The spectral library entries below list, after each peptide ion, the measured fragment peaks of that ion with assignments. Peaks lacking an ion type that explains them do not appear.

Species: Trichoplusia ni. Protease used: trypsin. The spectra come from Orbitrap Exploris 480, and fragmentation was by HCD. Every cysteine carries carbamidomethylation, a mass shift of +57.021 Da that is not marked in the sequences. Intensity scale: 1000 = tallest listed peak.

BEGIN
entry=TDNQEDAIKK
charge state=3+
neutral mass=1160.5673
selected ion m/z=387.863
# Mass,Int.,Ion
129.102,1000,y1-H2O
130.086,221,y1-NH3
147.113,396,y1
189.087,277,a2
199.071,105,b2-H2O
217.082,282,b2
230.077,95,internal DN
230.168,106,y4(2+)
242.186,100,internal IK
243.109,124,internal NQ
257.197,111,y2-H2O
275.208,406,y2
287.682,57,y5(2+)
313.115,74,b3-H2O
316.115,58,internal EDA
331.125,49,b3
343.198,104,y6-H2O(2+)
407.225,118,y7-H2O(2+)
407.719,193,y7-NH3(2+)
459.328,230,y4
464.741,59,y8-NH3(2+)
473.258,123,y8(2+)
522.256,87,y9-NH3(2+)
530.766,96,y9(2+)
574.357,274,y5
685.388,108,y6-H2O
703.400,269,y6
814.432,136,y7-NH3
831.454,99,y7
END
How sure: 99%

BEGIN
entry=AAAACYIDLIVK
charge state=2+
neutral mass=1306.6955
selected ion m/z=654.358
# Mass,Int.,Ion
129.102,135,y1-H2O
130.086,90,y1-NH3
133.043,259,imm. C(cam)
136.076,157,imm. Y
143.081,1000,b2
147.113,230,y1
204.080,45,internal AC-CO
214.118,846,b3
229.118,44,internal ID
232.074,157,internal AC
246.181,200,y2
257.160,120,a4
285.155,135,b4
296.106,113,internal CY-CO
303.112,171,internal AAC
324.101,95,internal CY
342.201,116,internal IDL
359.265,130,y3
374.148,64,internal AAAC
392.181,98,internal YID
395.139,42,internal ACY
437.186,36,internal CYI
441.271,42,internal DLIV
455.287,51,internal IDLI
466.176,29,internal AACY
472.349,177,y4
503.277,50,y8-H2O(2+)
505.266,127,internal YIDL
512.281,112,y8(2+)
552.211,144,internal CYID
587.375,239,y5
700.460,395,y6
863.523,595,y7
1006.526,47,y8-NH3
1023.553,488,y8
1094.591,288,y9
1165.627,150,y10
END
How sure: 99%